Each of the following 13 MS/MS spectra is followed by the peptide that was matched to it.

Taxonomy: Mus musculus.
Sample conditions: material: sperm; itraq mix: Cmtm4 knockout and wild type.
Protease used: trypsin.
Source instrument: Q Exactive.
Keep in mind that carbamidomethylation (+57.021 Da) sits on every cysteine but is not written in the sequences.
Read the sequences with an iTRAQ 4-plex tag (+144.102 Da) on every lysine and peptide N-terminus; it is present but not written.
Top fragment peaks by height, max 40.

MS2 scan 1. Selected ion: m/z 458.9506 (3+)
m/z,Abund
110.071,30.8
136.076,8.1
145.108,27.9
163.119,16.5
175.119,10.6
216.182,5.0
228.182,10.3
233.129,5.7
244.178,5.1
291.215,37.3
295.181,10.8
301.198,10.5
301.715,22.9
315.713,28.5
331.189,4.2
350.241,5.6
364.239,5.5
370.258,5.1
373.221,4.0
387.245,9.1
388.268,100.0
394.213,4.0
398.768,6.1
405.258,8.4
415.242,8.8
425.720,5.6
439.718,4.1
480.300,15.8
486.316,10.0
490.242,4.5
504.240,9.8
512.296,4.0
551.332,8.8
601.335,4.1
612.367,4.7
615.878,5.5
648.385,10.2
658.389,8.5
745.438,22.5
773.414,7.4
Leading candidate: VNKPPYPK
Chance of being right: 90%
Explained peaks: imm. Y 136.08, intact tag 145.11, a1 216.18, b1 244.18, y1 291.22, b3++ 315.71, b4++ 364.24, y2-H2O 370.26, y5++ 373.22, NK internal 387.25, y2 388.27, y3 551.33, y4 648.39, y5 745.44

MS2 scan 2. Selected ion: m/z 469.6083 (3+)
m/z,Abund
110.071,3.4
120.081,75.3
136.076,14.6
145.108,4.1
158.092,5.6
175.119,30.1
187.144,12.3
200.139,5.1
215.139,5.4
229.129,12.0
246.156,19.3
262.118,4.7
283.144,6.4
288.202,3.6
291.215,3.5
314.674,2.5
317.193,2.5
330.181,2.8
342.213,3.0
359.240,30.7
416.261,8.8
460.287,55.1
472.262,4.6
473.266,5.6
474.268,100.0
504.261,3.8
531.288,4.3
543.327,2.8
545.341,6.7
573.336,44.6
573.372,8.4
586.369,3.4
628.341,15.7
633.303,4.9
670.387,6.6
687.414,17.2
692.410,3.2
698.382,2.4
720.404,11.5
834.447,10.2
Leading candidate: TLDVFNITIAR
Chance of being right: 99%
Explained peaks: imm. F 120.08, intact tag 145.11, y1-NH3 158.09, y1 175.12, IT-CO internal 187.14, IT internal 215.14, y2-NH3 229.13, b1 246.16, FN internal 262.12, y3-NH3 342.21, b2 359.24, y4 460.29, b3 474.27, a4 545.34, b4 573.34, y5 573.37, y6-NH3 670.39, y6 687.41, a5 692.41, b5 720.40, b6 834.45

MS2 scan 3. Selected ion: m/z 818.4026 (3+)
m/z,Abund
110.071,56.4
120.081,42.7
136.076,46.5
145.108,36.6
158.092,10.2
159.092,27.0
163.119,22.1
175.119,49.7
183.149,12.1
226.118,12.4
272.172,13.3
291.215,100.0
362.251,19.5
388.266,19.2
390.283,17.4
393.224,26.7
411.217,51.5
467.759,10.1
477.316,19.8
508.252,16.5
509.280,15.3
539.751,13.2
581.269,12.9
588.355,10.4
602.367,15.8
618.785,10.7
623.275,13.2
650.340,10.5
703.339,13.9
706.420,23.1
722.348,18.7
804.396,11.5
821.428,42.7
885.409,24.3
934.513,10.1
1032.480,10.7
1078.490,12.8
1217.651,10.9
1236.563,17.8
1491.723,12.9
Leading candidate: REYLDLTASNNFYVDDFAR
Chance of being right: 99%
Explained peaks: imm. F 120.08, imm. Y 136.08, intact tag 145.11, y1-NH3 158.09, y1 175.12, y3 393.22, b5++ 411.22, b6++ 467.76, y4 508.25, b7-H2O++ 509.28, y5 623.28, y6 722.35, b5-NH3 804.40, b5 821.43, y7 885.41, b6 934.51, y8 1032.48

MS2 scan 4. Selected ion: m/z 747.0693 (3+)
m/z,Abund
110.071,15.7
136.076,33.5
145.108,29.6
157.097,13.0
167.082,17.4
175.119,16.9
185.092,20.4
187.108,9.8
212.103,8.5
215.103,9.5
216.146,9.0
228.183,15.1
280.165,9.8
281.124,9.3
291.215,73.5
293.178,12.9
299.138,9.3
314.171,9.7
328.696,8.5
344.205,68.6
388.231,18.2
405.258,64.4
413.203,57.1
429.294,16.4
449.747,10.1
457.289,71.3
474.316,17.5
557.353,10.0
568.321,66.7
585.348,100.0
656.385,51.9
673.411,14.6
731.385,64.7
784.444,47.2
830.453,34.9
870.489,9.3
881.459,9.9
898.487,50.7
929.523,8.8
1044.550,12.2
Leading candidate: AQIQAQNPSIDVVYYNK
Chance of being right: 99%
Explained peaks: imm. Y 136.08, intact tag 145.11, PS-CO internal 157.10, PS-H2O internal 167.08, PS internal 185.09, DV-CO internal 187.11, NP internal 212.10, DV internal 215.10, b1 216.15, y1 291.22, DVV internal 314.17, b2 344.21, y2-NH3 388.23, y2 405.26, PSID internal 413.20, a3 429.29, b3 457.29, a4 557.35, y3 568.32, b4 585.35, b5 656.39, y4 731.39, b6 784.44, y5 830.45, a7 870.49, b7-NH3 881.46, b7 898.49, y6 929.52, y7 1044.55

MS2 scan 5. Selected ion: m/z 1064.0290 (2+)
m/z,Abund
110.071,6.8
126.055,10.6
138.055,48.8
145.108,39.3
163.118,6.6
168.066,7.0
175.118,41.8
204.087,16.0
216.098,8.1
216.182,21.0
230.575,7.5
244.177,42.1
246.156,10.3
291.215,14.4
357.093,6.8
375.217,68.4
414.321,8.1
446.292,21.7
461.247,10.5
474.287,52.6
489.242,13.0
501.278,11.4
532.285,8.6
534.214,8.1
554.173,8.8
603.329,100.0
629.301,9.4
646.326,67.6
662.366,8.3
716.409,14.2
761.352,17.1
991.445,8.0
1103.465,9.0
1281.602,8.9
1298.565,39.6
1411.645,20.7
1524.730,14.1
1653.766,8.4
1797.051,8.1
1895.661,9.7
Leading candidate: VMVELLGSYTEDNASQAR
Chance of being right: 99%
Explained peaks: intact tag 145.11, y1 175.12, SQ internal 216.10, a1 216.18, b1 244.18, y2 246.16, b2 375.22, a3 446.29, y4 461.25, b3 474.29, y5 532.29, b4 603.33, y6-NH3 629.30, y6 646.33, b5 716.41, y7 761.35, y9 991.45, y12 1298.57, y13 1411.65, y14 1524.73, y15 1653.77

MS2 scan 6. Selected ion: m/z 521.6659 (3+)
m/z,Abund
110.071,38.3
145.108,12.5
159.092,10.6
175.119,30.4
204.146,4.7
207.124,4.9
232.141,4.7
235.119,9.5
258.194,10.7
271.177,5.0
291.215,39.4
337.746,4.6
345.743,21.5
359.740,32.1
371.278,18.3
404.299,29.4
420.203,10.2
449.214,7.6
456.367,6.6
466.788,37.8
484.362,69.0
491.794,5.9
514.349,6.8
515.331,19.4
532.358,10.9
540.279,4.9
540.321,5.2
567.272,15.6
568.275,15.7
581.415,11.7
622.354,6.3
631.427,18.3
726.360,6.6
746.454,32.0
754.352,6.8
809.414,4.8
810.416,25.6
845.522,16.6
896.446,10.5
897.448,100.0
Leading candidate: LILPHVDVQLK
Chance of being right: 99%
Explained peaks: imm. H 110.07, intact tag 145.11, PH-CO internal 207.12, PH internal 235.12, b1 258.19, y1 291.22, b5++ 359.74, b2 371.28, y2 404.30, PHVD internal 449.21, a3 456.37, b7++ 466.79, b3 484.36, y7++ 491.79, y3-H2O 514.35, y3-NH3 515.33, y3 532.36, y8++ 540.32, b4 581.42, y4 631.43, y5 746.45, y6 845.52

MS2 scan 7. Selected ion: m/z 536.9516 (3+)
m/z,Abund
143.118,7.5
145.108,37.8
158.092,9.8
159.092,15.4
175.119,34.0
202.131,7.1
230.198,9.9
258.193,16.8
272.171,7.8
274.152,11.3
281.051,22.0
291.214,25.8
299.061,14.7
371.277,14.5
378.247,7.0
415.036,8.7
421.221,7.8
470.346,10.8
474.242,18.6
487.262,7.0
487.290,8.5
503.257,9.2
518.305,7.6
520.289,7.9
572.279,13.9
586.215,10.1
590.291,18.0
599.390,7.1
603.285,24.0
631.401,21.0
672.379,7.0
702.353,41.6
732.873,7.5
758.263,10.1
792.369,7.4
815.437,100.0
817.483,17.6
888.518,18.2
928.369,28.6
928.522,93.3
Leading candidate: ETQSMAWSKPR
Chance of being right: 99%
Explained peaks: intact tag 145.11, y1-NH3 158.09, imm. W 159.09, y1 175.12, y2 272.17, b1 274.15, b3 503.26, b4-H2O 572.28, b4 590.29, y4 631.40, b6 792.37, y5 817.48, y6 888.52

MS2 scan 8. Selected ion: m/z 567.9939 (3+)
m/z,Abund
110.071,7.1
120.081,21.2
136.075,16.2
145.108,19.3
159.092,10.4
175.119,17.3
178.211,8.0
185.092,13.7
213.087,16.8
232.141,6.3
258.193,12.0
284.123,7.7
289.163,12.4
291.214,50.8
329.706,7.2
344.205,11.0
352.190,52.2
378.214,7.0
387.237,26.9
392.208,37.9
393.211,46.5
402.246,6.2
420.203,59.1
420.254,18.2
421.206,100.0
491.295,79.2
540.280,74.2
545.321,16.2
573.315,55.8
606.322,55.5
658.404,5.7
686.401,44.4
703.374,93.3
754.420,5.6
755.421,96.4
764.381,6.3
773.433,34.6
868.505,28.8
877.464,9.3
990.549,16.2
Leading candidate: LEWLSLLPDAEK
Chance of being right: 99%
Explained peaks: intact tag 145.11, imm. W 159.09, PD-CO internal 185.09, PD internal 213.09, b1 258.19, PDA internal 284.12, y1 291.21, y5++ 352.19, b2 387.24, y2-H2O 402.25, y2 420.25, y3 491.30, a3 545.32, b3 573.32, y4 606.32, a4 658.40, b4 686.40, y5 703.37, b5-H2O 755.42, b5 773.43, b6-H2O 868.51

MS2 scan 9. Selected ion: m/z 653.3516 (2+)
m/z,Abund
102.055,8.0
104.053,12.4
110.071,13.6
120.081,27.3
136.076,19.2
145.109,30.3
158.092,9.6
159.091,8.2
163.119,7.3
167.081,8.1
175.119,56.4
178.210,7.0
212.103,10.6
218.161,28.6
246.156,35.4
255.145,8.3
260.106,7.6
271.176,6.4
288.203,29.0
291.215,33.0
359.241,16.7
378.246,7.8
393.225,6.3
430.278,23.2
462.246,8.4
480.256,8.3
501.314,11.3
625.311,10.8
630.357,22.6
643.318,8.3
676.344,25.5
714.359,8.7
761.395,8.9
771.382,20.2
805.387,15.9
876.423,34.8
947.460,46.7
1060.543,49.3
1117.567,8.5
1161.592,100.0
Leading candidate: TLAAEMQELR
Chance of being right: 99%
Explained peaks: imm. E 102.06, imm. M 104.05, intact tag 145.11, y1-NH3 158.09, y1 175.12, a1 218.16, b1 246.16, MQ internal 260.11, y2-NH3 271.18, y2 288.20, b2 359.24, b3 430.28, b4 501.31, b5 630.36, y5 676.34, b6 761.40, y6 805.39, y7 876.42, y8 947.46, y9 1060.54

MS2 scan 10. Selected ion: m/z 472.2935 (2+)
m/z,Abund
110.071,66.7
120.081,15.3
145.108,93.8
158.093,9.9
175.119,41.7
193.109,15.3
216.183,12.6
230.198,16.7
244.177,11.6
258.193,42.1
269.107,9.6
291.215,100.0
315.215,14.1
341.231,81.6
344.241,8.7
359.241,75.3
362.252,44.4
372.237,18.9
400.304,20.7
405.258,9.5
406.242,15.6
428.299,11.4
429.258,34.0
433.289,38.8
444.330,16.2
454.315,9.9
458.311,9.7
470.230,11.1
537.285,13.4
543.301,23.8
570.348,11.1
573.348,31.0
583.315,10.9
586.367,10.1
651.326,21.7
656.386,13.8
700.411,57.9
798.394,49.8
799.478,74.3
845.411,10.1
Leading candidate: VNQGLIR
Chance of being right: 99%
Explained peaks: intact tag 145.11, y1-NH3 158.09, y1 175.12, a1 216.18, b1 244.18, y4 458.31, b4 543.30, y5 586.37, b5 656.39, y6 700.41

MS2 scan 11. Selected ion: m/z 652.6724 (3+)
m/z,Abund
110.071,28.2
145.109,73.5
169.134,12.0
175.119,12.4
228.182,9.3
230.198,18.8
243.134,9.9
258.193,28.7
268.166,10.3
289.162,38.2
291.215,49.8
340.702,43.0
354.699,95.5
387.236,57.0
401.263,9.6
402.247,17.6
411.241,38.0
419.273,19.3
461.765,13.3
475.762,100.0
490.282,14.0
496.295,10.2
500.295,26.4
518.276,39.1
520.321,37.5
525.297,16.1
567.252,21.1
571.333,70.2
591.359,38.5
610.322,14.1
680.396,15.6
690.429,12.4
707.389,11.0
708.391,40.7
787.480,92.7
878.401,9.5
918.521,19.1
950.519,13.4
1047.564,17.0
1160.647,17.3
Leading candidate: IFQKGESPVDYDGGR
Chance of being right: 90%
Explained peaks: intact tag 145.11, y1 175.12, a1 230.20, b1 258.19, y3 289.16, b6++ 496.30, y5 567.25, y8 878.40

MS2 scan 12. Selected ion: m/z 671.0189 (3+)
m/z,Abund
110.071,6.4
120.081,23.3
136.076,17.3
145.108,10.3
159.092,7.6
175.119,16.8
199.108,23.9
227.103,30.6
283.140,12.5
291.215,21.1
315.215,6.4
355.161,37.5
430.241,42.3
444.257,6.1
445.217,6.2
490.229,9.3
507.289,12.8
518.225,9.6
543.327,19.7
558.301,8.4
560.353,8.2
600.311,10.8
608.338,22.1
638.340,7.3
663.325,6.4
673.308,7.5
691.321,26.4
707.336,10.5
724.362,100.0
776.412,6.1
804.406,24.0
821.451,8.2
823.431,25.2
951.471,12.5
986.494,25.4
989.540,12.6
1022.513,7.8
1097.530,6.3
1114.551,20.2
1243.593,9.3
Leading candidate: LGESCIFAPANVTSEK
Chance of being right: 99%
Explained peaks: imm. F 120.08, intact tag 145.11, PAN internal 283.14, y1 291.22, b2 315.22, b3 444.26, y3 507.29, y4 608.34, a5 663.33, b5-H2O 673.31, b5 691.32, a6 776.41, b6 804.41, y6 821.45, b7 951.47, y8 989.54, b8 1022.51

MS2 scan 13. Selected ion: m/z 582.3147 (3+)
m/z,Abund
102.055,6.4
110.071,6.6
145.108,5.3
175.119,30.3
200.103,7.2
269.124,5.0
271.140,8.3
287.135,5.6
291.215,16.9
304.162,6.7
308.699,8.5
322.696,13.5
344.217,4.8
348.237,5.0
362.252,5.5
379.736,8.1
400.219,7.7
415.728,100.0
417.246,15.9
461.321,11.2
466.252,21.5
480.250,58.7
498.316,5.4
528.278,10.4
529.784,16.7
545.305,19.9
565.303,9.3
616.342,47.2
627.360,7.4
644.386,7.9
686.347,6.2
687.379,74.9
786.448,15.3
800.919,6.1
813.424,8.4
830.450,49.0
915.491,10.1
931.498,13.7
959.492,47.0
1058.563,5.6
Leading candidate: TRLEADEVAAQLER
Chance of being right: 99%
Explained peaks: imm. E 102.06, intact tag 145.11, y1 175.12, AQ internal 200.10, AAQ internal 271.14, y2-NH3 287.14, y2 304.16, b4++ 322.70, y3-NH3 400.22, b6++ 415.73, y3 417.25, b7++ 480.25, b3-NH3 498.32, y4-NH3 528.28, b8++ 529.78, y4 545.31, b9++ 565.30, y5 616.34, b4-NH3 627.36, b4 644.39, y6 687.38, y7 786.45, b6-NH3 813.42, b6 830.45, y8 915.49, a7 931.50, b7 959.49, b8 1058.56